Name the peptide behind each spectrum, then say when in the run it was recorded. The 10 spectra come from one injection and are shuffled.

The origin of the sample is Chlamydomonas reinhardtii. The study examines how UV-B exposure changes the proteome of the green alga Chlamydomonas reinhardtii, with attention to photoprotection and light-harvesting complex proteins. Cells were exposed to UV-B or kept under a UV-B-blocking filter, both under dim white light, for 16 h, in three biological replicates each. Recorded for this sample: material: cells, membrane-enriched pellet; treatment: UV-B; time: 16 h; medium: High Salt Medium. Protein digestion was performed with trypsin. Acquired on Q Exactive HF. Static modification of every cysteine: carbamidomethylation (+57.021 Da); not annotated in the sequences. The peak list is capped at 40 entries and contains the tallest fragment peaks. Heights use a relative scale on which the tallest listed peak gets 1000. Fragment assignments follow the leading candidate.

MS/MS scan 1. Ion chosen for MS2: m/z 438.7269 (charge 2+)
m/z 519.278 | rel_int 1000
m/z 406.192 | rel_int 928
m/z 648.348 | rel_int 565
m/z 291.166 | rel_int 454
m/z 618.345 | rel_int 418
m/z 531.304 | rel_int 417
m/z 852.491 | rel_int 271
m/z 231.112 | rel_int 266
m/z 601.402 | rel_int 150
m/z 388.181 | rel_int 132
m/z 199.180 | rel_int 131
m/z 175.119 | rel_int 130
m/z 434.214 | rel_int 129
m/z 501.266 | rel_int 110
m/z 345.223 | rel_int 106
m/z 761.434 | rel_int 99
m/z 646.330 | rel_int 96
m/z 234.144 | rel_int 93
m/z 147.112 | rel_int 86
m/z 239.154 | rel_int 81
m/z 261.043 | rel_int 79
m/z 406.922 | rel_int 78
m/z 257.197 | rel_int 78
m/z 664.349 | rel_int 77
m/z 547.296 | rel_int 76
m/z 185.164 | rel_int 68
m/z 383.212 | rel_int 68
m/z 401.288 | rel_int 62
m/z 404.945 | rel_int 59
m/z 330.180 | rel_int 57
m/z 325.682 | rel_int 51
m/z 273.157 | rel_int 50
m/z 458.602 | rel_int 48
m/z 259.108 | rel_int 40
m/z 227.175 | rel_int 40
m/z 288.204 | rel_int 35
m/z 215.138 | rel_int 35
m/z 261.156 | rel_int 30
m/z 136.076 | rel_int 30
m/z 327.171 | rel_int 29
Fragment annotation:
147.112 → y1 +K
234.144 → y2 +S
291.166 → y3 +G
406.192 → y4 +D
519.278 → y5 +I
618.345 → y6 +V
383.212 → y7²⁺ +F
259.108 → b2 +[Gln->pyro-Glu]-QF
273.157 → y3-H2O
388.181 → y4-H2O
501.266 → y5-H2O
231.112 → a2
330.180 → a3
Sequence: [Gln->pyro-Glu]-QFVIDGSK [0.99]
RT: 36.0 min

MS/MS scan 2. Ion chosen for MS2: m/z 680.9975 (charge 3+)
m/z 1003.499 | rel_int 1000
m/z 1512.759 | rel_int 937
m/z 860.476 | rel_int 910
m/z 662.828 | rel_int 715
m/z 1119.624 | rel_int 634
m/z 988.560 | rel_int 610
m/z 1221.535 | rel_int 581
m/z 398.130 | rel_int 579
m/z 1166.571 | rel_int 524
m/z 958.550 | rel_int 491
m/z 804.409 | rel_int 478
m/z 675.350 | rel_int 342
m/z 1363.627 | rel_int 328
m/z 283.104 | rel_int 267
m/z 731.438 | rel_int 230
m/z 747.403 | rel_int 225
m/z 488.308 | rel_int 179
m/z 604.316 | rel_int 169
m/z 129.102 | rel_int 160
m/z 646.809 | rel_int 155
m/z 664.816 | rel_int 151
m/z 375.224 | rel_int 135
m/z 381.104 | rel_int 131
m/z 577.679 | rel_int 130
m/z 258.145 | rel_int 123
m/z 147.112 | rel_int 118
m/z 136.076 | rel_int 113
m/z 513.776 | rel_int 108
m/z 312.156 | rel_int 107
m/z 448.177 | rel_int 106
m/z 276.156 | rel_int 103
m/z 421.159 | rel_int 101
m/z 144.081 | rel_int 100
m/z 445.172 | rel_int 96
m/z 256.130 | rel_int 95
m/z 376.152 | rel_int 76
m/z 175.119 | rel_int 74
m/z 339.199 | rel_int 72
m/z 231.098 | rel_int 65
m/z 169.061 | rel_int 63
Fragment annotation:
147.112 → y1 +K
276.156 → y2 +E
375.224 → y3 +V
488.308 → y4 +I
731.438 → y7 +SGV
860.476 → y8 +E
988.560 → y9 +K
1119.624 → y10 +M
675.350 → y12²⁺ +TE
1512.759 → y13 +Y
129.102 → y1-H2O
258.145 → y2-H2O
804.409 → y14-H2O²⁺
169.061 → b2-H2O
283.104 → b3-H2O
398.130 → b4-H2O
231.098 → internal TE
136.076 → imm. Y
Sequence: EGNDLYTEMKESGVIVEK [0.99]
RT: 45.6 min

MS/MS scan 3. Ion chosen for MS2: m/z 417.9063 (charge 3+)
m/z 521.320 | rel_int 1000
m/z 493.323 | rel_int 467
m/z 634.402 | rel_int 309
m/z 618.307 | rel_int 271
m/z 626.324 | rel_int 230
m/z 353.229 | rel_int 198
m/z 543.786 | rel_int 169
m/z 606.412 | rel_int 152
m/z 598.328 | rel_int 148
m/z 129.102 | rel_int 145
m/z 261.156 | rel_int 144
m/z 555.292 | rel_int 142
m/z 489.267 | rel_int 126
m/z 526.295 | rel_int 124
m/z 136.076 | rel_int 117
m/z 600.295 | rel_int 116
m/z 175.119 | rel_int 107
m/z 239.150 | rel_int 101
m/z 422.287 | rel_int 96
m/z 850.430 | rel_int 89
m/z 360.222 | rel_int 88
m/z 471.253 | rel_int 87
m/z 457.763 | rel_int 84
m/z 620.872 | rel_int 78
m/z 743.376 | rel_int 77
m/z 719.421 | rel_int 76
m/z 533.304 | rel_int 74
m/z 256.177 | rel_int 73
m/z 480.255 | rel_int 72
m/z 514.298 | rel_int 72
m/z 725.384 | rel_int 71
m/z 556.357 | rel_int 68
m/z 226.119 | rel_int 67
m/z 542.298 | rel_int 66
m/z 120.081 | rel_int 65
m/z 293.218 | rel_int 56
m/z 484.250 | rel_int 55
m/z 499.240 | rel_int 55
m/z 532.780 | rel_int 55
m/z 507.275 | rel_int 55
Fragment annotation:
261.156 → y2 +NK
360.222 → y3 +V
489.267 → y4 +E
618.307 → y5 +E
256.177 → b2 +VR
353.229 → b3 +P
521.320 → b5 +PA
634.402 → b6 +L
129.102 → y1-H2O
471.253 → y4-H2O
600.295 → y5-H2O
239.150 → b2-NH3
120.081 → b2-NH3²⁺
493.323 → a5
606.412 → a6
Sequence: VRPPALEEVNK [0.99]
RT: 13.8 min

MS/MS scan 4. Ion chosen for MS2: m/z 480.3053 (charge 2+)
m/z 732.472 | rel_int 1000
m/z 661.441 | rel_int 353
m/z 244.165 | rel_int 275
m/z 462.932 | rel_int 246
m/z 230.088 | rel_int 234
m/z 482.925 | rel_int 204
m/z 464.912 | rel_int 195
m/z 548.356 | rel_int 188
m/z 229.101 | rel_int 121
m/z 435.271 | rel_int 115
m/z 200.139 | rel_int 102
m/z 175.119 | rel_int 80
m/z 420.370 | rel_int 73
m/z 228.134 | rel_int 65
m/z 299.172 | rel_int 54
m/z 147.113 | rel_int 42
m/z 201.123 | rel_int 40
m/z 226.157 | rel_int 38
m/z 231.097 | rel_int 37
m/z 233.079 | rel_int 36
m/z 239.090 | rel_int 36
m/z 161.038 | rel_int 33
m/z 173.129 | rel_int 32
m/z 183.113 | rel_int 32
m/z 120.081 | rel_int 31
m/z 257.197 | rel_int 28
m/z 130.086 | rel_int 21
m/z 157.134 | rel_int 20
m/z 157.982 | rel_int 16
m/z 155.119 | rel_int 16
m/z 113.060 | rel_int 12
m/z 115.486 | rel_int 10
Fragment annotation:
175.119 → y1 +R
435.271 → y3 +FL
548.356 → y4 +I
661.441 → y5 +I
732.472 → y6 +A
228.134 → b2 +NL
299.172 → b3 +A
200.139 → a2
120.081 → imm. F
Sequence: NLAIIFLR [0.99]
RT: 73.1 min

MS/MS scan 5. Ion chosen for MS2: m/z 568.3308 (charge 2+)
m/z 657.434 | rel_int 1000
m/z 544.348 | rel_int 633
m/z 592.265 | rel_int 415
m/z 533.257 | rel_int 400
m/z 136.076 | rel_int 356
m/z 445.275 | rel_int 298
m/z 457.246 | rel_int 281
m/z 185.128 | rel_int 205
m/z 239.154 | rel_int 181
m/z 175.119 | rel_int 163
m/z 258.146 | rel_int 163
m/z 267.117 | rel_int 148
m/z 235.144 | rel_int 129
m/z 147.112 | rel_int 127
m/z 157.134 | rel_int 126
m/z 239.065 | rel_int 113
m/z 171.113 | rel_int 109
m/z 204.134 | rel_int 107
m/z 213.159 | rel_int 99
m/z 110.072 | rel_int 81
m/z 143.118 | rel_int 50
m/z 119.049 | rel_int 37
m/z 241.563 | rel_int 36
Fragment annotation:
147.112 → y1 +K
204.134 → y2 +G
445.275 → y5 +GAL
544.348 → y6 +V
657.434 → y7 +I
185.128 → b2 +IA
157.134 → a2
143.118 → internal LG-CO
171.113 → internal LG
213.159 → internal IV
136.076 → imm. Y
Sequence: IAYMIVGALGK [0.99]
RT: 55.2 min

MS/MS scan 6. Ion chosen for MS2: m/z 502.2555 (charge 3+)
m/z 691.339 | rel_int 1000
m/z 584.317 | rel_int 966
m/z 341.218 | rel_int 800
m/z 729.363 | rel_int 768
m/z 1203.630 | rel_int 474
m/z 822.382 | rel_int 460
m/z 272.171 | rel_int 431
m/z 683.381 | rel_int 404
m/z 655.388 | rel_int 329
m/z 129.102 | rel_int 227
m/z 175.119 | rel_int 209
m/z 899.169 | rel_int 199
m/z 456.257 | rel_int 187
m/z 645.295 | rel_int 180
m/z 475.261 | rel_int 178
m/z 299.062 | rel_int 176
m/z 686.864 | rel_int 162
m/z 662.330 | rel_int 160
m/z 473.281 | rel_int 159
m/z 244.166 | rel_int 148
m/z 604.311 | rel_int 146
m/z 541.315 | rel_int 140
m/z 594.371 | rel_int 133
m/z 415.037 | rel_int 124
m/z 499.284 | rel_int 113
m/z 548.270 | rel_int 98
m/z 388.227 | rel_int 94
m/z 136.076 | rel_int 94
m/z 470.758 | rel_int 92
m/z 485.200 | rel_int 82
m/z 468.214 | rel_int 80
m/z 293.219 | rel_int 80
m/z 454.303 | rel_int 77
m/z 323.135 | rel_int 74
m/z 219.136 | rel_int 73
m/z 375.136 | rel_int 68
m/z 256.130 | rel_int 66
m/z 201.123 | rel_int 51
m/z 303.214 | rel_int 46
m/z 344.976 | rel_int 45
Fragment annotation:
175.119 → y1 +R
388.227 → y4 +GGV
475.261 → y5 +S
604.311 → y6 +E
691.339 → y7 +S
822.382 → y8 +M
456.257 → b4
584.317 → b5 +Q
683.381 → b6 +V
655.388 → a6
Sequence: RVAEQVMSESGGVR [0.99]
RT: 12.8 min

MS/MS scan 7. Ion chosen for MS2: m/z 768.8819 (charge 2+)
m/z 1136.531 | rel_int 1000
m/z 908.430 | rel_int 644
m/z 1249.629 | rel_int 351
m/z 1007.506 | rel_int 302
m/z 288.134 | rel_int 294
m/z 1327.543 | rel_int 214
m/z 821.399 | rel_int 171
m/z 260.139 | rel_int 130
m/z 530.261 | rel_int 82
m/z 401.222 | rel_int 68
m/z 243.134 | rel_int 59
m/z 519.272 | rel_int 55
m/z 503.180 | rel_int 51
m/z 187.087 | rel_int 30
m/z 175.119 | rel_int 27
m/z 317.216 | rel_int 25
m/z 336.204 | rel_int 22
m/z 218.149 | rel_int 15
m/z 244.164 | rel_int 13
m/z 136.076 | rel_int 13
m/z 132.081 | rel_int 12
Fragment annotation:
218.149 → y2 +AK
317.216 → y3 +V
519.272 → y5 +SD
821.399 → y9
908.430 → y10 +S
1007.506 → y11 +V
1136.531 → y12 +E
1249.629 → y13 +I
288.134 → b2 +TW
401.222 → b3 +I
530.261 → b4 +E
260.139 → a2
243.134 → internal IE
Sequence: TWIEVSGSSASDVAK [0.99]
RT: 29.3 min

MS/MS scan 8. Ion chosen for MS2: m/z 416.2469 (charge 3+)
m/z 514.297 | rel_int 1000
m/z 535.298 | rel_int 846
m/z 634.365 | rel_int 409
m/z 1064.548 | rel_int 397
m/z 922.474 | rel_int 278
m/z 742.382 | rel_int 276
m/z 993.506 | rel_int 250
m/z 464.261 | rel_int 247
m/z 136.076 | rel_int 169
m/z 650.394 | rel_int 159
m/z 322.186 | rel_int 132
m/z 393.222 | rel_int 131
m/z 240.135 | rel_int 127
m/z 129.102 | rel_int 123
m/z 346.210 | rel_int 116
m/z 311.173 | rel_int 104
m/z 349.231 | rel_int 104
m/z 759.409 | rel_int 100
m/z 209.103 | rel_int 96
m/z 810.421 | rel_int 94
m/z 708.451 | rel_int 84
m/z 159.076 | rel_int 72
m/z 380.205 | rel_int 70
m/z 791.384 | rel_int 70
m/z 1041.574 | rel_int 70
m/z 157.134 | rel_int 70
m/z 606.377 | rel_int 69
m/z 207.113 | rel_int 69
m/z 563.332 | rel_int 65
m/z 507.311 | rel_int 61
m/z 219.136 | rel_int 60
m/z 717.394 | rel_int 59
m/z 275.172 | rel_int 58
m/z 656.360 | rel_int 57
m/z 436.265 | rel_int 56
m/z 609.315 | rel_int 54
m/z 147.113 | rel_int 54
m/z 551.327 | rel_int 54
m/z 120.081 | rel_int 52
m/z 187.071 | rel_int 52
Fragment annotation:
147.113 → y1 +K
275.172 → y3 +AG
346.210 → y4 +A
514.297 → y6 +PA
209.103 → b2 +AH
322.186 → b3 +I
393.222 → b4 +A
464.261 → b5 +A
535.298 → b6 +A
634.365 → b7 +V
129.102 → y1-H2O
436.265 → a5
240.135 → internal PAA
311.173 → internal PAAA
Sequence: AHIAAAVVPAAAGK [0.99]
RT: 13.7 min

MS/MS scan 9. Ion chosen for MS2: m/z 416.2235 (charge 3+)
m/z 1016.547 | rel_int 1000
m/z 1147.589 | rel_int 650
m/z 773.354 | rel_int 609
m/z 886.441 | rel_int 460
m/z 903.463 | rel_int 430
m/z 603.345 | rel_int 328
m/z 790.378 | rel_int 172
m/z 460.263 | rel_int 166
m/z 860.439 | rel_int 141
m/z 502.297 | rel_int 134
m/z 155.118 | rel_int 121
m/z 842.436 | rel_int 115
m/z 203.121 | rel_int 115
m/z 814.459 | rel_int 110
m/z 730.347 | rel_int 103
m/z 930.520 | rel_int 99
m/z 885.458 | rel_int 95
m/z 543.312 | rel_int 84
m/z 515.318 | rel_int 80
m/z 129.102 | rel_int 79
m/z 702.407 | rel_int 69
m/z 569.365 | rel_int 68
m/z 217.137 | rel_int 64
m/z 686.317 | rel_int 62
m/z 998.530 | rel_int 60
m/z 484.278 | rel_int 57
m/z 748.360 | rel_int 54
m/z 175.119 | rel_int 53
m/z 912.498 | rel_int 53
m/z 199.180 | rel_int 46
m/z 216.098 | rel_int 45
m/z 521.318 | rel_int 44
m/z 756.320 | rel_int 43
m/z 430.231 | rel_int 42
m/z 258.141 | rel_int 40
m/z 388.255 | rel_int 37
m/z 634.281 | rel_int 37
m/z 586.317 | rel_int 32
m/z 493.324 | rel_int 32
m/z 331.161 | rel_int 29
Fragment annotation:
175.119 → y1 +R
460.263 → y3 +RE
790.378 → y6 +SQD
903.463 → y7 +L
1016.547 → y8 +I
1147.589 → y9 +M
686.317 → y5-NH3
773.354 → y6-NH3
885.458 → y7-H2O
886.441 → y7-NH3
998.530 → y8-H2O
203.121 → a2
216.098 → internal SQ
Sequence: VMILSQDRER [0.99]
RT: 14.0 min

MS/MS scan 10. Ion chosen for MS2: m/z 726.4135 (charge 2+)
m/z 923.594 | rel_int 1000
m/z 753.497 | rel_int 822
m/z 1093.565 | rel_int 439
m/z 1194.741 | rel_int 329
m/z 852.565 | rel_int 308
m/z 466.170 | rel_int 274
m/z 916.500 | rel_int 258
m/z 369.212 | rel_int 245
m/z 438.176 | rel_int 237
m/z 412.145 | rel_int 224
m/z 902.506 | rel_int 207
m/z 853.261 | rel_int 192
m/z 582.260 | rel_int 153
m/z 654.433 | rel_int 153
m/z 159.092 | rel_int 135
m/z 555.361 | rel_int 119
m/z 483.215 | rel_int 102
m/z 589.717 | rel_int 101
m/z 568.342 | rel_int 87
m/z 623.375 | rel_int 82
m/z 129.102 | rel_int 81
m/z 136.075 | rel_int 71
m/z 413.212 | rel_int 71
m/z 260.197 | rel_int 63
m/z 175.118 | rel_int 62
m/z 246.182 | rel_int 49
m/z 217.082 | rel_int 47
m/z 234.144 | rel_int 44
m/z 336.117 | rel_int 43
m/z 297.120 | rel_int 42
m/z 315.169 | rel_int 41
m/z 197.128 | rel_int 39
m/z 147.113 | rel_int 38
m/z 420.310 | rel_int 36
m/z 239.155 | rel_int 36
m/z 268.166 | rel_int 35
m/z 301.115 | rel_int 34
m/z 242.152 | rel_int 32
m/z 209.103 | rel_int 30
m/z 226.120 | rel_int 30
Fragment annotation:
175.118 → y1 +R
555.361 → y5
654.433 → y6 +V
753.497 → y7 +V
852.565 → y8 +V
923.594 → y9 +A
297.120 → b3-H2O
412.145 → b4-H2O
197.128 → internal PV
268.166 → internal VAP
301.115 → internal QGD
Sequence: EQGDVAVVVAPVLR [0.99]
RT: 48.7 min